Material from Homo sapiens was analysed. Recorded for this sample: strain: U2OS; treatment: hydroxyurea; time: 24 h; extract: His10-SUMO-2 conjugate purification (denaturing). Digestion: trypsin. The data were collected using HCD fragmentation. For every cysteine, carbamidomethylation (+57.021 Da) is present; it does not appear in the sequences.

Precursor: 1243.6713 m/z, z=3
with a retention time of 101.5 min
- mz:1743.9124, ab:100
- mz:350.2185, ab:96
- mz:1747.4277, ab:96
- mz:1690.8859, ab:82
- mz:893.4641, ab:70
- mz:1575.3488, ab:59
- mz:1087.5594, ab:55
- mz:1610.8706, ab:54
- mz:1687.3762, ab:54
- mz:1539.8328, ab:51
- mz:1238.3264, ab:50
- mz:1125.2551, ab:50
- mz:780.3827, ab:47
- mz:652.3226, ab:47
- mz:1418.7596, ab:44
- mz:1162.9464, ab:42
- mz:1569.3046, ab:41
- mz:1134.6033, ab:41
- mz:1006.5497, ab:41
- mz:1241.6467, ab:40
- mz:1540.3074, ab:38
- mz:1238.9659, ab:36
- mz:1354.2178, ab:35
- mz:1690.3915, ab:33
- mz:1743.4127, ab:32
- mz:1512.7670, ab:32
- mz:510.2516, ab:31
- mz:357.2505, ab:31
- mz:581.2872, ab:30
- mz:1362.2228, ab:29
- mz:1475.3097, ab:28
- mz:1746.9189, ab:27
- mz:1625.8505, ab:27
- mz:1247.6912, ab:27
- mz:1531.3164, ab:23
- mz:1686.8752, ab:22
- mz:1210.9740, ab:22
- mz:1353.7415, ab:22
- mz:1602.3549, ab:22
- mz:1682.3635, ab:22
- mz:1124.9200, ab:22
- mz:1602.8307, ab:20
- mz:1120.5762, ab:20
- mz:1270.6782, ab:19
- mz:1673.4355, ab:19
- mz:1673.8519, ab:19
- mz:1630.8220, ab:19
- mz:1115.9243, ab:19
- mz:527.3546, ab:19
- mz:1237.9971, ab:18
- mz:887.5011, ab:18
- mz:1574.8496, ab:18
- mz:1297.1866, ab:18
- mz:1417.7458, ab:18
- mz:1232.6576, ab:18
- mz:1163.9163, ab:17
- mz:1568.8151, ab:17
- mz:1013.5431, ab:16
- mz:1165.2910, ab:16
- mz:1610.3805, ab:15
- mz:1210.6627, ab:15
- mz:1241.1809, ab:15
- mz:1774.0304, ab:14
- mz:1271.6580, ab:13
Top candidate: VHLCAAQLLQLTNLEHDVYERLTNLQEGIIPK (prob. 0.90)
Modified residues: only the fixed ones
Calculated monoisotopic mass: 3727.9720 Da
Intensity explained: 60%
Taxon: Homo sapiens
Stretches of unproven order: V1-H2, T12-E27, G28-I29, P31-K32
Ions assigned:
y3	357.2505
y5	527.3546
y21++	1241.6467
y23++	1362.2228
y24++	1418.7596
y25++	1475.3097
y27++	1574.8496
y28++	1610.3805
y29++	1690.3915
y30++	1746.9189
b3	350.2185
b4	510.2516
b5	581.2872
b6	652.3226
b7	780.3827
b8	893.4641
b9	1006.5497
b10	1134.6033
b11	1247.6912
b29++	1686.8752
b30++	1743.4127
y21-H2O++	1232.6576
p-NH3+++	1237.9971
p-NH3+++ M+1	1238.3264
y27++ M+1	1575.3488
y28++ M+1	1610.8706
b29++ M+1	1687.3762
y29++ M+1	1690.8859
b30++ M+1	1743.9124
y30++ M+1	1747.4277